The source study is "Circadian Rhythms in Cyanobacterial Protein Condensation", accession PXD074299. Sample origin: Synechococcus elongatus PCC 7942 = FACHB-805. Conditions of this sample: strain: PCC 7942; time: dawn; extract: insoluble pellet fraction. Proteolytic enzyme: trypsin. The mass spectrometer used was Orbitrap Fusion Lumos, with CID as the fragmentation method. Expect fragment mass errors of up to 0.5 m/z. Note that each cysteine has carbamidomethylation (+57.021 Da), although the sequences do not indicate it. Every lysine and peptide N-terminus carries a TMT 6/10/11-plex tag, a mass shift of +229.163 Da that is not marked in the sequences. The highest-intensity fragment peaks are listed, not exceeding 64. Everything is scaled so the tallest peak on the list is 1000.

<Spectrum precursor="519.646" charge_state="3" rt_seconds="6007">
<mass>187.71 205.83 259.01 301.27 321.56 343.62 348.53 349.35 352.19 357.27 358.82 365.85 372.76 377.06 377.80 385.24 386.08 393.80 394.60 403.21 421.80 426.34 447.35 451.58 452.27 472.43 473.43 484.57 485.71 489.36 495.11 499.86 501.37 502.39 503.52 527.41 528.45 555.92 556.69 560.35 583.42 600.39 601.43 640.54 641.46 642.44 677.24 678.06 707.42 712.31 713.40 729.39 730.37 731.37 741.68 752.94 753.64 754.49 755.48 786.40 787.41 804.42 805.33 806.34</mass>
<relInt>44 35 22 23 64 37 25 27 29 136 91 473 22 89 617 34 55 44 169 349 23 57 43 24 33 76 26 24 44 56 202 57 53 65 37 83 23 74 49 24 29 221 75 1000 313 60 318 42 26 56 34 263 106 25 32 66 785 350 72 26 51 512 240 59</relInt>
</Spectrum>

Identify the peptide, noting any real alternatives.
ILALLPFLNQEG (99%)

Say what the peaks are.
640.54 -> b4, 753.64 -> b5, 804.42 -> y7, 754.49 -> b5 iso1, 677.24 -> b10 2+, 641.46 -> b4 iso1, 805.33 -> y7 iso1, 527.41 -> b3, 447.35 -> y4, 707.42 -> y6, 560.35 -> y5, 528.45 -> b3 iso1

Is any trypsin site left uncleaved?
None were missed.

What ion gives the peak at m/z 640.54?
The m/z 640.54 peak is b4, meaning the first 4 residues (ILAL), charge 1+.